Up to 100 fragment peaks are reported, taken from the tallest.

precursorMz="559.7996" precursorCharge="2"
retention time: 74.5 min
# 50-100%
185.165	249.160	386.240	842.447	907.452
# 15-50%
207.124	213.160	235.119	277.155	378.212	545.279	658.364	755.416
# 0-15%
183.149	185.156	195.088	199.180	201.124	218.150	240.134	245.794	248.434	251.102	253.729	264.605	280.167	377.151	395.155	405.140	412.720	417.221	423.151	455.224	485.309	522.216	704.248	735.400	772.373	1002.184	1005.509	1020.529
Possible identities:
  LYSPLQQNR - confident, 99%
Modified residues: none; Elemental formula: C49H79N15O15; Intensity explained: 35%; Backbone bonds with an ion: 6 of 8; Source protein: SbsA Ig-like domain-containing protein (CT2013, Q8KAY5); Position in protein: 96-104; Order not fixed by the main ion series: Q7-R9
Interpreted peaks:
417.221 → y3
545.279 → y4
658.364 → y5
755.416 → y6
378.212 → y6++
842.447 → y7
1005.509 → y8
277.155 → b2
412.720 → y7-H2O++
249.160 → a2
Another precursor seems to contribute: VIGDSYVPAAK (2+), giving b2 213.160, y2 218.150, y4 386.240, y5 485.309, y7 735.400, y9 907.452

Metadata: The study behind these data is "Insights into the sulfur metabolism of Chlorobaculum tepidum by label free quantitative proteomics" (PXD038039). The origin of the sample is Chlorobaculum tepidum TLS. Recorded for this sample: material: whole cell lysate; time: 40 hours post incubation. The enzyme used for digestion was trypsin. Precursor fragmentation: HCD.